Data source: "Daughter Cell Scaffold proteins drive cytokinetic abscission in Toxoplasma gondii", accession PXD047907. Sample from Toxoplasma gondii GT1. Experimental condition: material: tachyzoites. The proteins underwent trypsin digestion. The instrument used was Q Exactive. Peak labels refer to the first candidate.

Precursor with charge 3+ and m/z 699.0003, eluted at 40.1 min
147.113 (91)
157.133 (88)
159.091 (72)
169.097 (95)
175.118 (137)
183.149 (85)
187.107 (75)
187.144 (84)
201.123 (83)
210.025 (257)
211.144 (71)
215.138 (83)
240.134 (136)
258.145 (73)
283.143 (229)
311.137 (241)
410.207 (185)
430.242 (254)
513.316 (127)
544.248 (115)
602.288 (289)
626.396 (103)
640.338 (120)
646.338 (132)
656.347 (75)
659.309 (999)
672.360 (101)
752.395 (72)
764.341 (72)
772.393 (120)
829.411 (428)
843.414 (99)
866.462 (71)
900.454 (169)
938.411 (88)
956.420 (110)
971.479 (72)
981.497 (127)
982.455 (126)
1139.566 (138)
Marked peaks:
  430.242 y4+
  602.288 y6+ +GD
  659.309 y7+ +G
  772.393 y8+ +I
  829.411 y9+ +G
  900.454 y10+ +A
  971.479 y11+ +A
  1139.566 y13+ +PA
  843.414 y18++
  311.137 b2+ +YF
  410.207 b3+ +V
  956.420 b8+
  938.411 b8-H2O+
  283.143 a2+
  169.097 PA internal
  240.134 PAA internal
Likeliest peptide: YFVVEC(cam)ASPAAAGIGGDSARP
P(correct): 99%
Modified residues: carbamidomethylation on C6
Theoretical neutral mass: 2093.9840 Da
Precursor mass error: -2.4 ppm
Bonds covered: 10 of 20
Source protein: Uncharacterized protein (TGGT1_235160, S7WBE3)
Observed mass: 2093.979 Da
Residues whose order the peaks leave open: Y1-F2, V4-S8, P9-A10, G16-D17, S18-P21